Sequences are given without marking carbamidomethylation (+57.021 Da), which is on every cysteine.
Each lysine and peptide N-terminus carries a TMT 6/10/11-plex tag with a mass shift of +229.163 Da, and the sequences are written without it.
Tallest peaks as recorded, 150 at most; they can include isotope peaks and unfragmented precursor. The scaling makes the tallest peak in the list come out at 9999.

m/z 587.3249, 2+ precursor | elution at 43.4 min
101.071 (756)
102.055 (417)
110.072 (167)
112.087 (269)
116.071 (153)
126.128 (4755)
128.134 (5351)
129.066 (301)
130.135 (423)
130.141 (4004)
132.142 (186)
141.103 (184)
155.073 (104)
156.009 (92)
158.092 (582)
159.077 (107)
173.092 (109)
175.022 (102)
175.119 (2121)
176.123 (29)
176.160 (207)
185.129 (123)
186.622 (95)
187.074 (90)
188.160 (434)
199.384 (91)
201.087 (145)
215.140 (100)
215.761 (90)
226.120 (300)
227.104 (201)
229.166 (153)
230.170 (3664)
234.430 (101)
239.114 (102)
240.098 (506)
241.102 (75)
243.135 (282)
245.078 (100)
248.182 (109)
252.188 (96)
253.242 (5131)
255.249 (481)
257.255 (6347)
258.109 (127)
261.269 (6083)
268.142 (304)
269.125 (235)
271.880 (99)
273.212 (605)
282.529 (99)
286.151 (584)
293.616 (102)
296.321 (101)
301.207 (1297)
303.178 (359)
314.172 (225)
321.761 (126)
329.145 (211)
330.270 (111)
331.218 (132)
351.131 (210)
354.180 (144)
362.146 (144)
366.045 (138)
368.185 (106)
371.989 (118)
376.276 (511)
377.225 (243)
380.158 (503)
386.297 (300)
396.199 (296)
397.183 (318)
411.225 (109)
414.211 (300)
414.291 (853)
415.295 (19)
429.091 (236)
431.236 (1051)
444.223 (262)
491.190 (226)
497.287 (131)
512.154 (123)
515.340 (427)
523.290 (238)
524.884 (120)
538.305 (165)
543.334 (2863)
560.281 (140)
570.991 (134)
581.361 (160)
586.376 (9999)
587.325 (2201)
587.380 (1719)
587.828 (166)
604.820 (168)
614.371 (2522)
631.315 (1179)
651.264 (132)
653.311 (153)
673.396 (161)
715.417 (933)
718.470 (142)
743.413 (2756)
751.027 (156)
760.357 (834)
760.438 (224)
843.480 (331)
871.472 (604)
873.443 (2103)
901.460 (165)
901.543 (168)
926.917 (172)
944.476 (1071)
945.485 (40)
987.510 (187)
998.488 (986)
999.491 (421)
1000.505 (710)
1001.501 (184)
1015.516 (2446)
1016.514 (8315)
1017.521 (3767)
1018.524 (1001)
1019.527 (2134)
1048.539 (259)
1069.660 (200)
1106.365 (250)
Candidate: ALEAEQQR
Probability correct: 99%
Other contenders: none in contention
Molecular formula: C46[13C]4H85N14[15N]O17; Calculated monoisotopic mass: 1172.6352 Da; Precursor mass error: +0.0 ppm; Share of listed intensity explained: 52%; Bond coverage: 7 of 7; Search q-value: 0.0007; Protein match: VWFA domain-containing protein (MGAL_10B006511, A0A8B6CSF4); Species: Mytilus galloprovincialis
Interpreted peaks: 101.07 is imm. Q, 102.06 is imm. E, 112.09 is imm. R-17, 126.13 is reporter, 128.13 is reporter, 130.14 is reporter, 130.14 is reporter, 158.09 is y1-17, 175.12 is y1, 176.12 is y1 13C, 230.17 is tag ion, 273.21 is a1, 286.15 is y2-17, 301.21 is b1, 303.18 is y2, 314.17 is int(LEA), 329.15 is int(AEQ), 386.30 is a2, 414.21 is y3-17, 414.29 is b2, 415.30 is b2 13C, 431.24 is y3, 515.34 is a3, 543.33 is b3, 560.28 is y4, 586.38 is a4, 587.33 is precursor^2, 587.38 is a4 13C, 587.83 is precursor^2 13C, 614.37 is b4, 631.32 is y5, 715.42 is a5, 743.41 is b5, 760.36 is y6, 843.48 is a6, 871.47 is b6, 873.44 is y7

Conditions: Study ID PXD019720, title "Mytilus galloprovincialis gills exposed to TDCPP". Sample origin: Mytilus galloprovincialis. Protease: trypsin. Data were collected on LTQ Orbitrap Elite.